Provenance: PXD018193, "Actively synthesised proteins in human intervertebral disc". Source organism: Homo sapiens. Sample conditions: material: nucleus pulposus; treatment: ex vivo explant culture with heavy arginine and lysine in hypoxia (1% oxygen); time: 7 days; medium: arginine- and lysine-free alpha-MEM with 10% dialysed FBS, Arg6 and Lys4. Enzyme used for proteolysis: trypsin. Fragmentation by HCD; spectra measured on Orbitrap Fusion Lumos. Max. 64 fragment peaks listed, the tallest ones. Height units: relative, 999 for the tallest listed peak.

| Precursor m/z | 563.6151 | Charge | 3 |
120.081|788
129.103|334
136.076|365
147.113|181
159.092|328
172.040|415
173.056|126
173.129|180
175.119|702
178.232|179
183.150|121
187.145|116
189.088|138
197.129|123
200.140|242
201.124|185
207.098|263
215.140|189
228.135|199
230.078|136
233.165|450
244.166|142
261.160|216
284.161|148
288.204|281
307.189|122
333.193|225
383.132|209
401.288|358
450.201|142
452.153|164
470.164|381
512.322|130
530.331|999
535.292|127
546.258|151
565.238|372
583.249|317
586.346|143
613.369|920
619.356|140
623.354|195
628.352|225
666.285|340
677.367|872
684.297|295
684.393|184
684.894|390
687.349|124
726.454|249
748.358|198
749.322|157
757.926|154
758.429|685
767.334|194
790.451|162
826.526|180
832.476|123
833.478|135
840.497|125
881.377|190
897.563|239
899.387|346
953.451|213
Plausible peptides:
1) [+43.0058]-DSHSLTTNIM[+15.9949]EILR (confidence 80%)
Observed mass: 1687.823 Da
Marked peaks: y1 175.12; y2 288.20; y3 401.29; y4 530.33; y5 677.37; y6 790.45; b3 383.13; b4 470.16; b5 583.25; b6 684.30; b8 899.39; b8++ 450.20; y4-H2O 512.32; y5-CH4SO 613.37; y6-CH4SO 726.45; y7-CH4SO 840.50; b4-H2O 452.15; b5-H2O 565.24; b6-H2O 666.29; b7-H2O 767.33; b8-H2O 881.38